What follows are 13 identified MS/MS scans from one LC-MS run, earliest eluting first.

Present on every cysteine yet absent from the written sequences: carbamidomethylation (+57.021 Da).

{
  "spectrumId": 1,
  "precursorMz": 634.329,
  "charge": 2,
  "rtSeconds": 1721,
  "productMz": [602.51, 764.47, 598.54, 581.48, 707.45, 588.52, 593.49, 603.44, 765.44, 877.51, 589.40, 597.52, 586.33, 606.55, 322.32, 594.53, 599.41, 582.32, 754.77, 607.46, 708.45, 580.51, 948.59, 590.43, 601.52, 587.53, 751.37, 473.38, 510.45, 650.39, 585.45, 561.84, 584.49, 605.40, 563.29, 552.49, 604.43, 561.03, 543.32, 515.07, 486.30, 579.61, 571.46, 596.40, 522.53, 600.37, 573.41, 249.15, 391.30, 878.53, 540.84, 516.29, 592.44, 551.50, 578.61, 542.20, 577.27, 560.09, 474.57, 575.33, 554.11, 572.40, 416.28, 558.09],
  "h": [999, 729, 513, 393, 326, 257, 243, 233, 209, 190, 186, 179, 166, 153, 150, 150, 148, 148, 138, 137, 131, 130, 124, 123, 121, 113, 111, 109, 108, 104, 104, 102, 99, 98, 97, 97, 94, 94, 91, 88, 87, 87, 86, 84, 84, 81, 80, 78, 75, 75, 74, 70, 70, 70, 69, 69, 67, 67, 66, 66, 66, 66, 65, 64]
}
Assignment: M[+15.9949]TAALGPHGLQR - almost certain
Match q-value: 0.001
Taxon: Pseudomonas putida
Identified fragments: b2 = 249.15; b4 = 391.30; y3 = 416.28; y4 = 473.38; b5-H2O = 486.30; y10++ = 510.45; b6-H2O = 543.32; y5-H2O = 592.44; y6 = 707.45; y6 iso1 = 708.45; y7 = 764.47; y7 iso1 = 765.44; y8 = 877.51; y8 iso1 = 878.53; y9 = 948.59

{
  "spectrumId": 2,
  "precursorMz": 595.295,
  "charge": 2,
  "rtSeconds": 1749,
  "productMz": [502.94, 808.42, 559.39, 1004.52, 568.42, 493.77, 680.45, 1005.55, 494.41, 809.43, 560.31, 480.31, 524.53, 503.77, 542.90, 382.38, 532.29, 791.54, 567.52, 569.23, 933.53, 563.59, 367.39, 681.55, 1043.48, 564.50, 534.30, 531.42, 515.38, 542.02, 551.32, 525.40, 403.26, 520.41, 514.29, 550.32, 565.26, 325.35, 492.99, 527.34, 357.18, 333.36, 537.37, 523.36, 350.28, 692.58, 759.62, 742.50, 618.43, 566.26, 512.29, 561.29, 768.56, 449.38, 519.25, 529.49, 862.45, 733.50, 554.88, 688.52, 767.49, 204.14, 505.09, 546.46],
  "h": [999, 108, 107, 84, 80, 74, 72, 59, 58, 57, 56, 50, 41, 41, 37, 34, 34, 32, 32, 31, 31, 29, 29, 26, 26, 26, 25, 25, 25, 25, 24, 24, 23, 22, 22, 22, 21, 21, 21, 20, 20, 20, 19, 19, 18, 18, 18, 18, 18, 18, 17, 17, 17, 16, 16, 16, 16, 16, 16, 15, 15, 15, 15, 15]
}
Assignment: ANPVQTVM[+15.9949]GEK - almost certain
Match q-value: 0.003
Taxon: Pseudomonas putida
Identified fragments: b4 = 382.38; y4 = 480.31; y9++ = 502.94; y6 = 680.45; y6 iso1 = 681.55; y7 = 808.42; y7 iso1 = 809.43; y9 = 1004.52; y9 iso1 = 1005.55; b10 = 1043.48

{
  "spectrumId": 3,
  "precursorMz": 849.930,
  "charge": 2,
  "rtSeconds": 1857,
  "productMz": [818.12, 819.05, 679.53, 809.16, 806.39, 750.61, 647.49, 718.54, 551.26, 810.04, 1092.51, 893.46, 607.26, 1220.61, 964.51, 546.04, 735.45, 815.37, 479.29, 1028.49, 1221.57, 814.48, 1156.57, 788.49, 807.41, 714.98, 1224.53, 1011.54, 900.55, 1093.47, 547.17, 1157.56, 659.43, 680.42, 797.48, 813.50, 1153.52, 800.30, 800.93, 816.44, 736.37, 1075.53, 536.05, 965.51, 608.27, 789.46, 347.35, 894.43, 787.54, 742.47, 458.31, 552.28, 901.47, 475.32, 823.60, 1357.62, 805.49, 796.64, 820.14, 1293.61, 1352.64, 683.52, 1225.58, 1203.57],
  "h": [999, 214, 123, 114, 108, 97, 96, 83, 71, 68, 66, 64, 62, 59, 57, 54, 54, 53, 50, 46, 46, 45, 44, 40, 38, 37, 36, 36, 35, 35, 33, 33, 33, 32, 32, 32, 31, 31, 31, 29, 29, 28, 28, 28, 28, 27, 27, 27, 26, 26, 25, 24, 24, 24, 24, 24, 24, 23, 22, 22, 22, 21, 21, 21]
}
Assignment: AQAAHQQASM[+15.9949]LAQSLK - almost certain
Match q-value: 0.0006
Taxon: Pseudomonas putida
Identified fragments: y3 = 347.35; y4-NH3 = 458.31; y4 = 475.32; b5 = 479.29; b6 = 607.26; b6 iso1 = 608.27; y6 = 659.43; y12++ = 679.53; b7 = 735.45; b7 iso1 = 736.37; y14++ = 750.61; y7 or b8 = 806.39; y9 = 964.51; y9 iso1 = 965.51; y10-NH3 = 1075.53; y10 = 1092.51; y10 iso1 = 1093.47; b11 = 1153.52; y11-NH3 = 1203.57; y11 = 1220.61; y11 iso1 = 1221.57; b12 = 1224.53; b12 iso1 = 1225.58; b13 = 1352.64; y12 = 1357.62

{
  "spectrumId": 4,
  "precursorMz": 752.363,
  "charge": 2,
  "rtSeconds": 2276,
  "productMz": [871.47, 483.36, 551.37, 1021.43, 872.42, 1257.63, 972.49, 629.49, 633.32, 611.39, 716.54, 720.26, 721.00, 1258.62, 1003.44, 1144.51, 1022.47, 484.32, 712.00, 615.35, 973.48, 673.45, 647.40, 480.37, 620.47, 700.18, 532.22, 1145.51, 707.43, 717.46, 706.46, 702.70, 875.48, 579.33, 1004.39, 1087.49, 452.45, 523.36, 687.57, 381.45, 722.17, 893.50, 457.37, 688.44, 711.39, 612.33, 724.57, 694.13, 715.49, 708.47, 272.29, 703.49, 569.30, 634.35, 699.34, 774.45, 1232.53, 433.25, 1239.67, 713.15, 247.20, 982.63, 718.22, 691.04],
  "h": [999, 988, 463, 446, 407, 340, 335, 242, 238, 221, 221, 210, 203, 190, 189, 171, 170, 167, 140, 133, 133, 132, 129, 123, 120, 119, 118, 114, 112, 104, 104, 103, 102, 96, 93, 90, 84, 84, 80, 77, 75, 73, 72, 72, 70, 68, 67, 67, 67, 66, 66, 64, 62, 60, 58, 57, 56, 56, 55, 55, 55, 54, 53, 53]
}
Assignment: VM[+15.9949]LGDTPYQPNPR - almost certain
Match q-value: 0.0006
Taxon: Pseudomonas putida
Identified fragments: b2 = 247.20; y2 = 272.29; y4 = 483.36; y4 iso1 = 484.32; b5 = 532.22; y5 = 611.39; y5 iso1 = 612.33; b6-H2O = 615.35; y11-H2O++ = 620.47; y11++ = 629.49; b6 = 633.32; b6 iso1 = 634.35; y6 = 774.45; y7 = 871.47; y7 iso1 = 872.42; b8-H2O = 875.48; b8 = 893.50; y8 = 972.49; y8 iso1 = 973.48; b9-H2O = 1003.44; b9-H2O iso1 = 1004.39; b9 = 1021.43; b9 iso1 = 1022.47; y9 = 1087.49; y10 = 1144.51; y10 iso1 = 1145.51; b11 = 1232.53; y11-H2O = 1239.67; y11 = 1257.63; y11 iso1 = 1258.62

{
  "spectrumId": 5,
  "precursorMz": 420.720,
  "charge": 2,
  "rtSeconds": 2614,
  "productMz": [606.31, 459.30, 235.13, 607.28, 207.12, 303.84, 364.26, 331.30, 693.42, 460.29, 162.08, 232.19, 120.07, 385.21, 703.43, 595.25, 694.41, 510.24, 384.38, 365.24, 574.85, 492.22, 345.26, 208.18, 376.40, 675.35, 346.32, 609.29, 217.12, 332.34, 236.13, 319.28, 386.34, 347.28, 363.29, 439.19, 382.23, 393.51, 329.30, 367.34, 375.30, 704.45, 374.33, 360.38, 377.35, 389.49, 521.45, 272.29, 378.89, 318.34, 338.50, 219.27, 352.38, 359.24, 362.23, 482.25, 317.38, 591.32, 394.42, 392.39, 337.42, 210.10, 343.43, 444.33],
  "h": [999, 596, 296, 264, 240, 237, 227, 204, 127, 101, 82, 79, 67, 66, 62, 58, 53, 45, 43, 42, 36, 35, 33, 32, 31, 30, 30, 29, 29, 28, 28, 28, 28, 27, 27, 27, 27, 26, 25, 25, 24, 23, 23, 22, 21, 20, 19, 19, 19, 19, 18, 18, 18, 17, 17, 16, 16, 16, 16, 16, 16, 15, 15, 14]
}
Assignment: FSFGAVGR - almost certain
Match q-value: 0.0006
Taxon: Pseudomonas putida
Identified fragments: a2 = 207.12; b2-H2O = 217.12; y2 = 232.19; b2 = 235.13; y6++ = 303.84; y3 = 331.30; b3-H2O = 364.26; b3-H2O iso1 = 365.24; b3 = 382.23; y4-NH3 = 385.21; b4 = 439.19; y5 = 459.30; y5 iso1 = 460.29; b5-H2O = 492.22; b5 = 510.24; y6 = 606.31; y6 iso1 = 607.28; b6 = 609.29; y7-H2O = 675.35; y7 = 693.42; y7 iso1 = 694.41

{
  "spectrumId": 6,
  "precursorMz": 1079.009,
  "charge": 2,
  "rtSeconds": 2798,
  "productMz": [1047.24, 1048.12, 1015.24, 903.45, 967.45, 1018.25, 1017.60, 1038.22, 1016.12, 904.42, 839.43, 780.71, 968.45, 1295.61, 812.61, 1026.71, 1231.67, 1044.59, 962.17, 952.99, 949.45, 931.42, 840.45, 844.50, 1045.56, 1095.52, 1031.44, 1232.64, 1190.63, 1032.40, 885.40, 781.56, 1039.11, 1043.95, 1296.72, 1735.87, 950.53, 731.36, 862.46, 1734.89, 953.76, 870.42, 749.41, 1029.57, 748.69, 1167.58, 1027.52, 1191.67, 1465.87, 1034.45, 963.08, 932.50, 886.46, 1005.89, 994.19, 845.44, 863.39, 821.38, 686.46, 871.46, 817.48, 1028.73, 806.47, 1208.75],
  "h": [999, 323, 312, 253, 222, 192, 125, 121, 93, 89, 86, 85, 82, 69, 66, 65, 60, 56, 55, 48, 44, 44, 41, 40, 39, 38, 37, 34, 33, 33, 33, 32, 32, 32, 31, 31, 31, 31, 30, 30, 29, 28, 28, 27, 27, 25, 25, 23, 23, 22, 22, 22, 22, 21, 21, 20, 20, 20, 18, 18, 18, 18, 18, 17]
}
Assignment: GITFDTGGISLKPGAGM[+15.9949]DEM[+15.9949]K - highly likely
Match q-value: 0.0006
Taxon: Pseudomonas putida
Identified fragments: b8-H2O = 731.36; b8 = 749.41; b9-H2O = 844.50; b9-H2O iso1 = 845.44; b9 = 862.46; b9 iso1 = 863.39; y8 = 870.42; y8 iso1 = 871.46; b10-H2O = 931.42; b10-H2O iso1 = 932.50; y9 = 967.45; y9 iso1 = 968.45; y19++ = 994.19; b11-H2O = 1044.59; b11-H2O iso1 = 1045.56; y10 = 1095.52; y12 = 1295.61; y12 iso1 = 1296.72; y14 = 1465.87; b18 = 1734.89; b18 iso1 = 1735.87

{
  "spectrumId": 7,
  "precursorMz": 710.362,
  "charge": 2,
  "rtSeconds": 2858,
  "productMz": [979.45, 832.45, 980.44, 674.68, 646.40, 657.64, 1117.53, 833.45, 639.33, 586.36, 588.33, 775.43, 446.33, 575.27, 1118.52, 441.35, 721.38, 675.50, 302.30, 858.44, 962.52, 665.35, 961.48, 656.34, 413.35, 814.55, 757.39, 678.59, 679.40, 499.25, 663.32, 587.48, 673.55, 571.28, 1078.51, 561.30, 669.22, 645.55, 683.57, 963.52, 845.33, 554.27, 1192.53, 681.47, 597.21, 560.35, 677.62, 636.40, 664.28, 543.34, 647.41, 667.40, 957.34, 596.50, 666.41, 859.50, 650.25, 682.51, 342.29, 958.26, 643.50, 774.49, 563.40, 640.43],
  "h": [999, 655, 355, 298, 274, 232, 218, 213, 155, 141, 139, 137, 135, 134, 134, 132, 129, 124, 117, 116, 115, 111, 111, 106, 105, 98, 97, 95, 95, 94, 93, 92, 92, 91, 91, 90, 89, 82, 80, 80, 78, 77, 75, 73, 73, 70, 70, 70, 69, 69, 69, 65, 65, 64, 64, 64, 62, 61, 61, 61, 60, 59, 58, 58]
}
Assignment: LNNVFGEAEGTIR - almost certain
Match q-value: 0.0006
Taxon: Pseudomonas putida
Identified fragments: b3 = 342.29; a4 = 413.35; b4 = 441.35; y4 = 446.33; a5 = 560.35; b5-NH3 = 571.28; y5 = 575.27; b5 = 588.33; y6 = 646.40; y6 iso1 = 647.41; b7-NH3 or y7-H2O = 757.39; b7 = 774.49; y7 = 775.43; y8 = 832.45; y8 iso1 = 833.45; b8 = 845.33; y9-H2O = 961.48; y9-NH3 = 962.52; y9-NH3 iso1 = 963.52; y9 = 979.45; y9 iso1 = 980.44; y10 = 1078.51; y11 = 1192.53

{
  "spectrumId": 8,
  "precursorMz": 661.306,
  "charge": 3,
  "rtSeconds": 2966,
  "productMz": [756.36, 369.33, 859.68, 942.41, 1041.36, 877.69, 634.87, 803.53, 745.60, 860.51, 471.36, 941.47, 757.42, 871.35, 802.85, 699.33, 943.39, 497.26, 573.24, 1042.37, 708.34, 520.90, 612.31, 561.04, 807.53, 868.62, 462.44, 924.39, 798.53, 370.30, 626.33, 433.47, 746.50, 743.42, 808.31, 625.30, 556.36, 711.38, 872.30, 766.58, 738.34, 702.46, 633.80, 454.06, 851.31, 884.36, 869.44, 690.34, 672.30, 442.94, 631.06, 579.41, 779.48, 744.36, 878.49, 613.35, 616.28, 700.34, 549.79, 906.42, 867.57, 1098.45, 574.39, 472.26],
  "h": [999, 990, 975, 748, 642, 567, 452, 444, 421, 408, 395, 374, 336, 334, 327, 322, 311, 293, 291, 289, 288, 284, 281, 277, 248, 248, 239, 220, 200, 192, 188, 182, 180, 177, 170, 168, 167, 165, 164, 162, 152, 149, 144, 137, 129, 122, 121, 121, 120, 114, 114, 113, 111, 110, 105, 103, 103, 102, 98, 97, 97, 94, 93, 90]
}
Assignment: DLGM[+15.9949]GAFYAVGQGSDQPPR - almost certain
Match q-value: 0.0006
Taxon: Pseudomonas putida
Identified fragments: y3 = 369.33; y3 iso1 = 370.30; y8++ = 442.94; y9++ = 471.36; y4 = 497.26; y10++ = 520.90; b11++ = 549.79; y11++ = 556.36; y5 = 612.31; y5 iso1 = 613.35; y6 = 699.33; y6 iso1 = 700.34; b7 = 708.34; y13++ = 711.38; b15++ = 743.42; y7 = 756.36; y7 iso1 = 757.42; b16-H2O++ = 798.53; b16++ = 807.53; b8 = 871.35; b8 iso1 = 872.30; y17++ = 877.69; y8 = 884.36; b9-H2O or y9-NH3 = 924.39; y9 = 941.47; b9 = 942.41; b9 iso1 = 943.39; b10 = 1041.36; b10 iso1 = 1042.37; b11 = 1098.45

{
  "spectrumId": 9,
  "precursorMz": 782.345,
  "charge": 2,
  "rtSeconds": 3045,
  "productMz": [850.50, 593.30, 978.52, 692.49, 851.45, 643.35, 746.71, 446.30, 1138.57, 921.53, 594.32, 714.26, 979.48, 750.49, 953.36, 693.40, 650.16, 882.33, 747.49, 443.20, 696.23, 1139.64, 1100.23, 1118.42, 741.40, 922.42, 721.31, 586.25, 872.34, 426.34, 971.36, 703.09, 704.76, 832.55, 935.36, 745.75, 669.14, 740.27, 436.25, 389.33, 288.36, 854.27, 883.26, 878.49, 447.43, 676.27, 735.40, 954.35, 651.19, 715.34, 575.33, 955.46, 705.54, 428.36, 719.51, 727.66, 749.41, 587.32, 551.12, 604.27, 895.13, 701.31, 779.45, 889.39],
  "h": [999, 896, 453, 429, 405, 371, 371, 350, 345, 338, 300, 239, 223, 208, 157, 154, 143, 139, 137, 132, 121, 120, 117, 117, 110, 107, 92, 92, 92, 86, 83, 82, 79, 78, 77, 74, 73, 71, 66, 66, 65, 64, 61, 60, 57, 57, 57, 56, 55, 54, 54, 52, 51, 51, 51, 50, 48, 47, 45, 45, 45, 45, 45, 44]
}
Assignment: YDM[+15.9949]CGAASVFGTLR - almost certain
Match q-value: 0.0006
Taxon: Pseudomonas putida
Identified fragments: y2 = 288.36; y3 = 389.33; y4-H2O = 428.36; y4 = 446.30; y4 iso1 = 447.43; y5-H2O = 575.33; b4 = 586.25; b4 iso1 = 587.32; y5 = 593.30; y5 iso1 = 594.32; y12++ or b5 = 643.35; y6 = 692.49; y6 iso1 = 693.40; b6-H2O = 696.23; b6 = 714.26; b6 iso1 = 715.34; y7 = 779.45; y8-H2O = 832.55; y8 = 850.50; y8 iso1 = 851.45; b8-H2O = 854.27; b8 = 872.34; y9 = 921.53; y9 iso1 = 922.42; b9-H2O = 953.36; b9-H2O iso1 = 954.35; b9 = 971.36; y10 = 978.52; y10 iso1 = 979.48; b10 = 1118.42; y11 = 1138.57; y11 iso1 = 1139.64

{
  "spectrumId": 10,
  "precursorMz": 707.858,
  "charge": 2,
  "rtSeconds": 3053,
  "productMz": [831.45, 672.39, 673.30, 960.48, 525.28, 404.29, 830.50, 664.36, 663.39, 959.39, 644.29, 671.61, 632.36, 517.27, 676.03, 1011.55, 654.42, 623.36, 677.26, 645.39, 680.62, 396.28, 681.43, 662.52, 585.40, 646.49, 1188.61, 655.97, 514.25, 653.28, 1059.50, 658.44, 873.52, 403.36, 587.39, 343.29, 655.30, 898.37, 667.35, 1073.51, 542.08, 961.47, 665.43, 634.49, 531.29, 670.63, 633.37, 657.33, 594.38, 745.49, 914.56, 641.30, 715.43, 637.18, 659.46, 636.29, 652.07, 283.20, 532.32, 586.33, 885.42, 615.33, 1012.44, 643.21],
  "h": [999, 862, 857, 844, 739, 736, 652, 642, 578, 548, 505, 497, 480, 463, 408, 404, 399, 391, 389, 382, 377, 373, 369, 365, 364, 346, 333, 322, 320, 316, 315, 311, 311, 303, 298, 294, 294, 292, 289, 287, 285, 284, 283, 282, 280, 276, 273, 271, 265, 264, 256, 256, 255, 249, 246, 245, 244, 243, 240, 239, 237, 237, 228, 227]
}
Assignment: INQWQLDLPCK - almost certain
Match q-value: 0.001
Taxon: Pseudomonas putida
Identified fragments: y3 = 404.29; y4 = 517.27; b4-NH3 = 525.28; b4 = 542.08; y9++ = 594.38; y5-NH3 = 615.33; y5 = 632.36; y6 = 745.49; y7 = 873.52; b7 = 898.37; b8 = 1011.55; b8 iso1 = 1012.44; y8 = 1059.50

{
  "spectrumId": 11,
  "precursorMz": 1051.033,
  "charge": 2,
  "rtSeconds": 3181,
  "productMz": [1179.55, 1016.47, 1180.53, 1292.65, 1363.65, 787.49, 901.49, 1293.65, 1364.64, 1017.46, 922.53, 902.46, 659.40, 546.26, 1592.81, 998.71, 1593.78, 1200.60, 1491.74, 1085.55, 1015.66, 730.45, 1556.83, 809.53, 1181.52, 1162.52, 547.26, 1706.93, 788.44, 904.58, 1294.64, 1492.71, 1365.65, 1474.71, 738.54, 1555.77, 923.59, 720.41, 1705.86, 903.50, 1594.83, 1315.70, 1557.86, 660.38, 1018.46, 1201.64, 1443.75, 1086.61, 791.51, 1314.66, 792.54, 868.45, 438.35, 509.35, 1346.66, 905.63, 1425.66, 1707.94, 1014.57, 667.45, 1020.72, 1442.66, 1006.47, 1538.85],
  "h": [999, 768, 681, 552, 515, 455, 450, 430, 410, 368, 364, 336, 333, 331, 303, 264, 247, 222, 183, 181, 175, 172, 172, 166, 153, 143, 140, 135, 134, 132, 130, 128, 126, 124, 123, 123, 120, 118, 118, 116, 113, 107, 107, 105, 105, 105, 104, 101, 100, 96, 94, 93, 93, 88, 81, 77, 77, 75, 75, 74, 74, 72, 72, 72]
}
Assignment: APQVLTQALYDNGALGENAR - almost certain
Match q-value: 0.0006
Taxon: Pseudomonas putida
Identified fragments: b5 = 509.35; y5 = 546.26; y5 iso1 = 547.26; y6 = 659.40; y6 iso1 = 660.38; b7-H2O = 720.41; y7 = 730.45; b7 = 738.54; y8 = 787.49; y8 iso1 = 788.44; b8-H2O = 791.51; b8 = 809.53; y9 = 901.49; b9-H2O = 904.58; b9 = 922.53; b9 iso1 = 923.59; y19-H2O++ = 1006.47; y19++ = 1015.66; y10 = 1016.47; y10 iso1 = 1017.46; b10 = 1085.55; b10 iso1 = 1086.61; y11-NH3 = 1162.52; y11 = 1179.55; y11 iso1 = 1180.53; b11 = 1200.60; b11 iso1 = 1201.64; y12 = 1292.65; y12 iso1 = 1293.65; b12 = 1314.66; y13-NH3 = 1346.66; y13 = 1363.65; y13 iso1 = 1364.64; b14-NH3 = 1425.66; b14 = 1442.66; y14-NH3 = 1474.71; y14 = 1491.74; y14 iso1 = 1492.71; b15-NH3 = 1538.85; b15 = 1555.77; y15 = 1592.81; y15 iso1 = 1593.78; y16 = 1705.86; y16 iso1 = 1706.93

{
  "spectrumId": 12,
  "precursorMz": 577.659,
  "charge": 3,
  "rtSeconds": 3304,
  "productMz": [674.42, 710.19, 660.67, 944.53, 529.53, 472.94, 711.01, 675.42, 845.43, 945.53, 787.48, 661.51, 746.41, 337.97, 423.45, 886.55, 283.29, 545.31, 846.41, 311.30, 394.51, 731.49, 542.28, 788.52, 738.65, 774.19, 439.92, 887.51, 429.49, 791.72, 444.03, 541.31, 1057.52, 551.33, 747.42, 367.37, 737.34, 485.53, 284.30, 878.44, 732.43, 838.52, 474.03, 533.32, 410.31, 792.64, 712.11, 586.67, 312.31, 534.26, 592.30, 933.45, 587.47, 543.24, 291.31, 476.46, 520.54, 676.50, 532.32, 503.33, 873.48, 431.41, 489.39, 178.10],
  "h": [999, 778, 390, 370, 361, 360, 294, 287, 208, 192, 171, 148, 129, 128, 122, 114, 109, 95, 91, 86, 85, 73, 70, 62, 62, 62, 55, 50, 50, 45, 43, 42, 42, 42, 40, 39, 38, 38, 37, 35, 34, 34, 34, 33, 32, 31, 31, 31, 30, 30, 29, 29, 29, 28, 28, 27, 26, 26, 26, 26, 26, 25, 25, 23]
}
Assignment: LAAPTEYVVLPETISK - highly likely
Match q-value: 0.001
Taxon: Pseudomonas putida
Identified fragments: y6++ = 337.97; y7++ = 394.51; b8++ = 423.45; y8++ = 444.03; b9++ = 472.94; b10++ = 529.53; y6 = 674.42; y6 iso1 = 675.42; y13++ = 738.65; b7 = 746.41; b7 iso1 = 747.42; y14++ = 774.19; y7 = 787.48; y7 iso1 = 788.52; b8 = 845.43; b8 iso1 = 846.41; y8 = 886.55; y8 iso1 = 887.51; b9 = 944.53; b9 iso1 = 945.53; b10 = 1057.52

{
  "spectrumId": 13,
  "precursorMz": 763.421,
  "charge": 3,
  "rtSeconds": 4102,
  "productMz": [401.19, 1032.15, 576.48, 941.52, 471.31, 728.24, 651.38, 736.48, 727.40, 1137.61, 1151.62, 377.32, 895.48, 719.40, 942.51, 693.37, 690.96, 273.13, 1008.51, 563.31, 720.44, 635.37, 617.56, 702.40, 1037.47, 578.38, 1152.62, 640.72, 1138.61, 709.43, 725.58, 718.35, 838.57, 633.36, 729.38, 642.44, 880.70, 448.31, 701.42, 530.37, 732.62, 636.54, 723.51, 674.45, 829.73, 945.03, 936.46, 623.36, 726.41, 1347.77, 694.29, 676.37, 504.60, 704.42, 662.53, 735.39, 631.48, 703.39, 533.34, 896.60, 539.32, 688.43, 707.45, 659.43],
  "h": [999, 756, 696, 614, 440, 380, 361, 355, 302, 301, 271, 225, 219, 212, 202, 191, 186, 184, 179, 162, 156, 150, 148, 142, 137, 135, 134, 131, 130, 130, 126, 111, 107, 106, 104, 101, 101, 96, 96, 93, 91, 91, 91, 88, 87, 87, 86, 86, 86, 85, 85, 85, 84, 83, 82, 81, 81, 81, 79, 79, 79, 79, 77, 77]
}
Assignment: DPVNISVIGIEPLPGQELELR - highly likely
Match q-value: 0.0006
Taxon: Pseudomonas putida
Identified fragments: y8++ = 471.31; y4 = 530.37; b5 = 539.32; y10++ = 576.48; y11++ = 640.72; y5 = 659.43; b13++ = 674.45; y12-H2O++ = 688.43; b7-H2O = 707.45; b8 = 838.57; b9 = 895.48; b9 iso1 = 896.60; b18++ = 936.46; y8 = 941.52; y8 iso1 = 942.51; b10 = 1008.51; b11 = 1137.61; b11 iso1 = 1138.61; y10 = 1151.62; y10 iso1 = 1152.62; b13 = 1347.77

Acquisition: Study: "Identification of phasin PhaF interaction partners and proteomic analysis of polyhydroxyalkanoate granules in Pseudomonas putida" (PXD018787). Species sampled: Pseudomonas putida KT2440. Experimental condition: strain: KT2440; material: PHA granules; medium: M63 nitrogen-limited minimal medium with 15 mM sodium octanoate; time: 24 hours; extract: sucrose gradient granule isolation. Protease for the digest: trypsin. Mass spectrometer: LTQ Orbitrap Velos. Fragmentation method: CID. Low-resolution MS/MS; allow 0.5 m/z on fragment masses.